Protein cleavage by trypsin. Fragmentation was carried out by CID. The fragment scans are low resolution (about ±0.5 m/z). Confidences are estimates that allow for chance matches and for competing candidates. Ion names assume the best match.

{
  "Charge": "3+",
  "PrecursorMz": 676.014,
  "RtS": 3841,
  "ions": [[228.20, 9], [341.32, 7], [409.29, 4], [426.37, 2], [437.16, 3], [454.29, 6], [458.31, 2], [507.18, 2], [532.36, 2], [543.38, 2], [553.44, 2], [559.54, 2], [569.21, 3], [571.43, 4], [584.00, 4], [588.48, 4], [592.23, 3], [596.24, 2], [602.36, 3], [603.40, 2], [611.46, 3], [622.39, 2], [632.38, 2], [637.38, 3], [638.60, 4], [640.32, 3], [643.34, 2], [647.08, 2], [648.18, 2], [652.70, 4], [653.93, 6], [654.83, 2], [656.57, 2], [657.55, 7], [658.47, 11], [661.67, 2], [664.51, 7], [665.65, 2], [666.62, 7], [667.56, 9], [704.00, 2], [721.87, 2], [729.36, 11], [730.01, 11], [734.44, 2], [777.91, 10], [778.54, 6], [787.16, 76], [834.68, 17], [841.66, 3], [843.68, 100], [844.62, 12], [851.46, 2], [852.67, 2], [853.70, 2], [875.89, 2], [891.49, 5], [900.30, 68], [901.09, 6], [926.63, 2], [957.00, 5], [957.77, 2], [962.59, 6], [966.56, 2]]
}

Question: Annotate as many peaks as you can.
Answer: {"851.46": "y7", "966.56": "y8", "729.36": "y13^2", "787.16": "y14^2", "843.68": "y15^2", "900.30": "y16^2", "957.00": "y17^2", "228.20": "b2", "341.32": "b3", "454.29": "b4", "588.48": "b11^2", "777.91": "y14-H2O^2", "834.68": "y15-H2O^2"}

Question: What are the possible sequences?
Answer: LNIIDTPGHVDFTAEVER
Assignment confidence: 0.95

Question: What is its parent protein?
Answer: Elongation factor G (fusA, A0A1M5ZRX4, Butyrivibrio fibrisolvens), residues 90 to 107 (other genes whose proteins hold it: 1).

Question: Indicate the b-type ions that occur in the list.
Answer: b2, b3, b4 and b11.

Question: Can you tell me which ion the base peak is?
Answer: The peak at m/z 843.68 is assigned to y15^2, which represents the last 15 residues (IDTPGHVDFTAEVER), charge 2+.